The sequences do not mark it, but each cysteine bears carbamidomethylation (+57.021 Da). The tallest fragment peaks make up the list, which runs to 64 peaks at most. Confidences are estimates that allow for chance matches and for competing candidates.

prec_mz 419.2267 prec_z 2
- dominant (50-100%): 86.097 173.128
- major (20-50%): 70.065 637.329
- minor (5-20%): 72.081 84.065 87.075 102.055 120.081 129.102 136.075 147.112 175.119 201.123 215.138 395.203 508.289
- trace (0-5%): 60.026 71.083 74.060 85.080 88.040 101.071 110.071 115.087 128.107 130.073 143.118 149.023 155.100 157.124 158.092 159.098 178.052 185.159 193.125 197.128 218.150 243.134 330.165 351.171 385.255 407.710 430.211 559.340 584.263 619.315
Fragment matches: 175.119: y1, 395.203: y3, 508.289: y4, 637.329: y5, 201.123: b2, 330.165: b3, 158.092: y1-NH3, 619.315: y5-H2O, 173.128: a2, 215.138: internal IE-CO, 243.134: internal IE, 86.097: L/I immonium, 102.055: E immonium, 136.075: Y immonium
Peptide: SIELGYR (strong, 90%)
PTMs: none | Chemical formula: C37H60N10O12 | Monoisotopic mass: 836.4392 Da | Precursor mass error: -0.4 ppm | Backbone bonds with an ion: 4 of 6 | Order not shown by the fragments: S1-I2, G5-Y6

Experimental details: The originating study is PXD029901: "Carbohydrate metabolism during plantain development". The sample was sourced from Musa AAB Group. The sample: material: fruit pulp; extract: phenol extraction, ammonium acetate precipitation, tryptic digest. Digest: trypsin. Instrument = Q Exactive.